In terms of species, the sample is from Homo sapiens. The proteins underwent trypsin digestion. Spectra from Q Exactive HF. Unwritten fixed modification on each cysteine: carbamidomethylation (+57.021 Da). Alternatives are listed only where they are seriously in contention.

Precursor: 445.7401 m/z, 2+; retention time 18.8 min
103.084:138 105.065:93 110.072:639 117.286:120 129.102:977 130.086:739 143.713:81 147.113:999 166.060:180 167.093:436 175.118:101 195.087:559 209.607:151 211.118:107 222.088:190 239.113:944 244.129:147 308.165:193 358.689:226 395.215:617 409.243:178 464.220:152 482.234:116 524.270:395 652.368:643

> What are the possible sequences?
THKDYVK
How sure: 99%

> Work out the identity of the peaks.
110.072 -> H immonium | 129.102 -> y1-H2O | 130.086 -> y1-NH3 | 147.113 -> y1 | 211.118 -> a2 | 239.113 -> b2 | 244.129 -> int KD | 395.215 -> y6(2+) | 409.243 -> y3 | 464.220 -> b4-H2O | 482.234 -> b4 | 524.270 -> y4 | 652.368 -> y5

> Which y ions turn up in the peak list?
y1, y3, y4, y5 and y6.

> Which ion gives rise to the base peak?
m/z 147.113 is labelled y1, which refers to the last residue (K), charge 1+.

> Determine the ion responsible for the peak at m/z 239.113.
The annotation at m/z 239.113 is b2, which stands for the first 2 residues (TH), charge 1+.